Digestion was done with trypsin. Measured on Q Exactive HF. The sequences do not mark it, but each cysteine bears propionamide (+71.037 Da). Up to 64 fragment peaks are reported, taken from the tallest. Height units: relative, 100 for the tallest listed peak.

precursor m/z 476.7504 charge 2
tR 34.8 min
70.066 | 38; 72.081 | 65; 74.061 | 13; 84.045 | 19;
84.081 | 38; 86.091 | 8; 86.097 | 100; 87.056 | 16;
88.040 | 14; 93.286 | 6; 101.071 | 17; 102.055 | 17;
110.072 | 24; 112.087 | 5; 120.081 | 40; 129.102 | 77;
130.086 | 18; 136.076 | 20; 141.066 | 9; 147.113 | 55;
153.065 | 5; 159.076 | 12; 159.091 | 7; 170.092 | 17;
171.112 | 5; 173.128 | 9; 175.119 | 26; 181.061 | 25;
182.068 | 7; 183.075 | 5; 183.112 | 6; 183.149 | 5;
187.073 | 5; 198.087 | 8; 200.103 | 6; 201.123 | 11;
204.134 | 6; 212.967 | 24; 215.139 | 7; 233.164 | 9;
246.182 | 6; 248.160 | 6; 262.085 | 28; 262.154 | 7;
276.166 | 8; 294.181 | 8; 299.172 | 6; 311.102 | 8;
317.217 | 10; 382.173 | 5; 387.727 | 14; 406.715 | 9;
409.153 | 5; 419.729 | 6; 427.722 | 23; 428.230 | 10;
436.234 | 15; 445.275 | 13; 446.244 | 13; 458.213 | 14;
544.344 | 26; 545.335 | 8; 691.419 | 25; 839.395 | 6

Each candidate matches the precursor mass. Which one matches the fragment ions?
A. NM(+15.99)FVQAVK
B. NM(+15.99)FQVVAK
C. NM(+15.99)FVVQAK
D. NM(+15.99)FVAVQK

The answer is A.

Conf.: very strong
Assigned peaks: 72.081 imm. V; 84.045 imm. Q-NH3; 84.081 imm. K-NH3; 87.056 a1; 101.071 imm. Q; 120.081 imm. F; 129.102 y1-H2O; 130.086 y1-NH3; 147.113 y1; 198.087 b2-CH4SO; 246.182 y2; 262.085 b2; 299.172 internal VQA; 317.217 y3; 387.727 y7-CH4SO 2+; 409.153 b3; 419.729 y7 2+; 445.275 y4; 544.344 y5; 691.419 y6